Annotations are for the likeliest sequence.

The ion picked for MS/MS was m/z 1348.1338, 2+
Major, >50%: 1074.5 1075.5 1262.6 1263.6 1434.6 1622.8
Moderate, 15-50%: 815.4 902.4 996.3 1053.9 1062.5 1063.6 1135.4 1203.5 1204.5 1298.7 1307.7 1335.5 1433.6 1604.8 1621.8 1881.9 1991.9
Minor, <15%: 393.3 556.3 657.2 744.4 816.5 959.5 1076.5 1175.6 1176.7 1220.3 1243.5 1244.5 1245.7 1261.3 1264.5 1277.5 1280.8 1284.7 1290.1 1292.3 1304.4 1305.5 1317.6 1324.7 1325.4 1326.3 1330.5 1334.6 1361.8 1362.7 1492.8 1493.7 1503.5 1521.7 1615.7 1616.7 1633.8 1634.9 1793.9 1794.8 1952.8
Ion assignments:
1062.5 y6+
1175.6 y7+
1262.6 y8+
1361.8 y9+
1492.8 y10+
1621.8 y11+
1793.9 y13+
393.3 b1+
556.3 b2+
657.2 b3+
744.4 b4+
815.4 b5+
902.4 b6+
959.5 b7+
1074.5 b8+
1203.5 b9+
1334.6 b10+
1433.6 b11+
1633.8 b13+
996.3 b14++
1261.3 b18++
1503.5 b12-NH3+
1615.7 b13-H2O+
816.5 b5+ M+1
1063.6 y6+ M+1
1075.5 b8+ M+1
1176.7 y7+ M+1
1204.5 b9+ M+1
1263.6 y8+ M+1
1493.7 y10+ M+1
1634.9 b13+ M+1
Matches:
* [+229.1629]-YYTSASGDEMVSLK[+229.1629]DYC[+47.9847]TR (0.85)
Formula: C109[13C]8H181N25[15N]2O41S2; Monoisotopic mass: 2694.2559 Da; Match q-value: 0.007; Protein: Heat shock protein HSP 90-alpha (HSP90AA1, P07900); Residues: 465-483; Taxon: Homo sapiens; Order not fixed by the main ion series: D15-T18

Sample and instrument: The analysed material came from Homo sapiens. Experimental condition: fraction: 2. Protease used: trypsin. Mass spectrometer: Orbitrap Fusion Lumos. Fragmentation method: CID. MS2 resolution: low (0.5 m/z tolerance).